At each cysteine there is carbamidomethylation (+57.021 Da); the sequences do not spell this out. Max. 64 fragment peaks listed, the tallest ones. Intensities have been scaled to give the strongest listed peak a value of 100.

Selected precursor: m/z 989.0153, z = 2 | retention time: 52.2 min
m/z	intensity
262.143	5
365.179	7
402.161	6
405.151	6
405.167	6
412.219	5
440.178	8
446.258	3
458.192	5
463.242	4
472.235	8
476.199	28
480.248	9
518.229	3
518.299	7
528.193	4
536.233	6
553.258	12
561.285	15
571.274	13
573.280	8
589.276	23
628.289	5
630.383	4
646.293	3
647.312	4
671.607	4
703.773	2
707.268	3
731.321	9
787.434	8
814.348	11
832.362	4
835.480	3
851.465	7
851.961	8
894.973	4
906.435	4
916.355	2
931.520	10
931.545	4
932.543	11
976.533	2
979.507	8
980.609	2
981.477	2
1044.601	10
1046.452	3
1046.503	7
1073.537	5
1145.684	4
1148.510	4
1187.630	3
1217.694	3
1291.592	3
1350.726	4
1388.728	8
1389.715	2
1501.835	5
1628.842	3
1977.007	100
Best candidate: TSSEALGN[Deamidated]ATLPFGLALADK - moderate
Observed mass: 1976.016 Da
Labelled peaks: {"y2": 262.143, "y4": 446.258, "y6": 630.383, "y9": 931.520, "y10": 1044.601, "y14": 1388.728, "y15": 1501.835, "y17++": 851.465, "y18++": 894.973, "b4": 405.167, "b5": 476.199, "b6": 589.276, "b7": 646.293, "b9": 832.362, "b11": 1046.503, "b5-H2O": 458.192, "b6-H2O": 571.274, "b7-H2O": 628.289, "b9-H2O": 814.348, "a6": 561.285, "p": 1977.007, "y17++ M+1": 851.961}

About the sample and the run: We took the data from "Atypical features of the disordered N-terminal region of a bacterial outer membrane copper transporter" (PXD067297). organism=Caulobacter vibrioides NA1000. Recorded for this sample: strain: NA1000; medium: PYE. Protein cleavage by trypsin. Measurements were performed with timsTOF Pro as the instrument.